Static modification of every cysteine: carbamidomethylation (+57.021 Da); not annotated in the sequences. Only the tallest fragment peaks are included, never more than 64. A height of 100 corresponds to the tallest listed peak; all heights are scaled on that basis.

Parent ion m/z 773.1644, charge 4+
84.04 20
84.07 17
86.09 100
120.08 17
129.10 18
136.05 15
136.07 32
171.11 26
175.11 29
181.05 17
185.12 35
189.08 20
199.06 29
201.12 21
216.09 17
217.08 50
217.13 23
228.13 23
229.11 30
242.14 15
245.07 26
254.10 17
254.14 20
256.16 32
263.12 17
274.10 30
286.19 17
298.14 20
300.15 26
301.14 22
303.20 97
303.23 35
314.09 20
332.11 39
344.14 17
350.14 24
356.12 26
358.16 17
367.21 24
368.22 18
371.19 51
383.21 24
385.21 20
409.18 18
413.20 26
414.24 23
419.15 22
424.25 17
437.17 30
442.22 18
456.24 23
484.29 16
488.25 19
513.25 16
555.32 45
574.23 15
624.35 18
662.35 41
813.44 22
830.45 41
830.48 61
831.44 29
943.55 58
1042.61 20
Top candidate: IAAVEAIASLVSEDELSADYVIPAPFDKR
Estimated confidence: 0.60
Peak assignments: y8 = 943.55 | b6 = 555.32 | y5 = 662.35 | y7 = 830.45 | y6++ = 367.21 | y7-NH3 = 813.44 | y9 = 1042.61 | y2-NH3 = 286.19

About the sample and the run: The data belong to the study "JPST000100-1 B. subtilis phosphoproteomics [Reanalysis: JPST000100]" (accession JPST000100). The specimen is from Bacillus subtilis. Sample details: extract: phosphopeptide enrichment. The digesting enzyme was trypsin. Mass spectrometer: TripleTOF 5600.